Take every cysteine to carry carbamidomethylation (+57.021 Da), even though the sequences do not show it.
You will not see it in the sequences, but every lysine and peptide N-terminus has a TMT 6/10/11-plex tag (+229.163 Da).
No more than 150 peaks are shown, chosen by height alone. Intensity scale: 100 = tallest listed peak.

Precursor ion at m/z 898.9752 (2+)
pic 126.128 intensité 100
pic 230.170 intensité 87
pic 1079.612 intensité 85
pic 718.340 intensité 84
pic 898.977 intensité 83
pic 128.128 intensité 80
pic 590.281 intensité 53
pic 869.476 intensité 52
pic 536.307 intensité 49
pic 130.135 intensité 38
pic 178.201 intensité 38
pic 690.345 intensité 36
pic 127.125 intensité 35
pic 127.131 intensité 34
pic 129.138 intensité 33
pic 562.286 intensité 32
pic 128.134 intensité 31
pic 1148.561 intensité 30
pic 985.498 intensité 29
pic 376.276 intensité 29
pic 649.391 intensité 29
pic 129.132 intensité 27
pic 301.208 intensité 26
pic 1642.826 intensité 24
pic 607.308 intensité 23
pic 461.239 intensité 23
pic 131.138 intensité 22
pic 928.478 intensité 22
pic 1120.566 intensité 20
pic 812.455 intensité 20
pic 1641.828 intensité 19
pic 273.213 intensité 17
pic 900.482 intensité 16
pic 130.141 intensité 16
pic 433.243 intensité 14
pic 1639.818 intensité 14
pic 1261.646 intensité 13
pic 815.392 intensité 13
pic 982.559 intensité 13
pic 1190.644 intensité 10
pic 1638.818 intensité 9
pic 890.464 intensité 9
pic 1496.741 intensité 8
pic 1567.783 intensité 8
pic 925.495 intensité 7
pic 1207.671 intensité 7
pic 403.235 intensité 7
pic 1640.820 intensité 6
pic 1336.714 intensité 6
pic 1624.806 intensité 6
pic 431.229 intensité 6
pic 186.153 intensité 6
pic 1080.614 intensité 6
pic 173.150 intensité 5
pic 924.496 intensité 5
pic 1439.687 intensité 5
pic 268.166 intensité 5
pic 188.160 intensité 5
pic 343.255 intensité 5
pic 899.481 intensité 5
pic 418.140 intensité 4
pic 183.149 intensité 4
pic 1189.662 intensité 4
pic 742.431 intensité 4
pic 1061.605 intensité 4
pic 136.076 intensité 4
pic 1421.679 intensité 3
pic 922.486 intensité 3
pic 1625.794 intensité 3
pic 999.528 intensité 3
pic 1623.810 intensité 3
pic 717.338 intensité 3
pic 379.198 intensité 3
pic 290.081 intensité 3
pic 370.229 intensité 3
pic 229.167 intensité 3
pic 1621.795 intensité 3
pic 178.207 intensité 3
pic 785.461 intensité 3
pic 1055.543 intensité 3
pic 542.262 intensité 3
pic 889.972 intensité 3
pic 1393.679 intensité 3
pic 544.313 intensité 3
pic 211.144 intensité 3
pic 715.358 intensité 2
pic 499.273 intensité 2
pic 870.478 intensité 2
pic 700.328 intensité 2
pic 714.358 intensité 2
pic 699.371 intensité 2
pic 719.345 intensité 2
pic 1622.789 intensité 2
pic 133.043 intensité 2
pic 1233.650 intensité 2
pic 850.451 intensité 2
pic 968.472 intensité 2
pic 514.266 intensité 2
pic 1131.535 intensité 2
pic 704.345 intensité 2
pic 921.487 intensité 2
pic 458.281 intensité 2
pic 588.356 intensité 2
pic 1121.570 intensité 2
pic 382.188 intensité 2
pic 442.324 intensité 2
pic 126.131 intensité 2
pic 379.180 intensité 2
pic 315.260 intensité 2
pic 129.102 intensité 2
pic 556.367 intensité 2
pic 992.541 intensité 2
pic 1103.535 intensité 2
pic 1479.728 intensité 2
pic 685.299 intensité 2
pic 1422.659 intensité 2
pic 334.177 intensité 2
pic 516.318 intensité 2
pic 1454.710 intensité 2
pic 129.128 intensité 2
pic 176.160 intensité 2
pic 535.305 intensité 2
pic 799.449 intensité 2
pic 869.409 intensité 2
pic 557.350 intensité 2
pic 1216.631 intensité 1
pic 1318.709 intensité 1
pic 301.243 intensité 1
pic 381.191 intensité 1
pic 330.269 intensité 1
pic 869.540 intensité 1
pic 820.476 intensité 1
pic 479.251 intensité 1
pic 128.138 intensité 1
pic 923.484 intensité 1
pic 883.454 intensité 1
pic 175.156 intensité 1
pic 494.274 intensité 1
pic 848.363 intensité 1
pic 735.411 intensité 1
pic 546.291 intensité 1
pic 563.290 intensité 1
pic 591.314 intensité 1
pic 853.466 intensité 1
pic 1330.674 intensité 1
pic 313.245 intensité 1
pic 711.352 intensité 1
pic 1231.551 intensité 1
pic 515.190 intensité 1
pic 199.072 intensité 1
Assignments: [(126.128, "reporter"), (126.131, "reporter"), (127.125, "reporter"), (127.131, "reporter"), (128.128, "reporter"), (128.134, "reporter"), (128.138, "reporter"), (129.128, "reporter"), (129.132, "reporter"), (129.138, "reporter"), (130.135, "reporter"), (130.141, "reporter"), (131.138, "reporter"), (133.043, "imm C(cam)"), (136.076, "imm Y"), (183.149, "int(PL-CO)"), (211.144, "int(PL)"), (230.170, "intact tag"), (268.166, "int(PLG)"), (273.213, "a1"), (290.081, "int(CE)"), (301.208, "b1"), (334.177, "int(LGY)"), (376.276, "y1"), (418.140, "int(CEQ)"), (431.229, "int(PLGY)"), (433.243, "a2"), (461.239, "b2"), (515.190, "int(CEQP)"), (536.307, "y2"), (544.313, "int(PLGYI)"), (562.286, "a3"), (563.290, "a3+i"), (590.281, "b3"), (649.391, "y3"), (690.345, "a4"), (700.328, "b4-H2O"), (704.345, "int(PLGYIC)"), (718.340, "b4"), (719.345, "b4+i"), (812.455, "y4"), (815.392, "b5"), (869.476, "y5"), (870.478, "y5+i"), (889.972, "parent-H2O²⁺"), (890.464, "parent-NH3²⁺"), (898.977, "parent²⁺"), (899.481, "parent²⁺+i"), (900.482, "a6"), (928.478, "b6"), (968.472, "b7-NH3"), (982.559, "y6"), (985.498, "b7"), (1079.612, "y7"), (1080.614, "y7+i"), (1120.566, "a8"), (1121.570, "a8+i"), (1131.535, "b8-NH3"), (1148.561, "b8"), (1190.644, "y8-NH3"), (1207.671, "y8"), (1233.650, "a9"), (1261.646, "b9"), (1318.709, "y9-H2O"), (1336.714, "y9"), (1393.679, "a10"), (1421.679, "b10"), (1479.728, "y10-NH3"), (1496.741, "y10")]
What it could be:
* ACEQPLGYICK, 0.99
Mods: only the fixed ones | Elemental formula: C73[13C]8H131N17[15N]2O22S2 | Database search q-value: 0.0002 | Protein: Macrophage mannose receptor 1 (Mrc1, Q61830) | Protein positions: 477-487 | Species: Mus musculus

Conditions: The biological material was derived from Mus musculus. Recorded for this sample: run type: fraction series; material: liver; genotype: Hlcs floxed; time: 24 h fasted; tmt mix: eGFP-injected control and iCre-injected Hlcs liver knockout; fraction: 4. Peptides were generated by digestion with trypsin. Mass spectrometer Orbitrap Fusion Lumos, fragmentation HCD.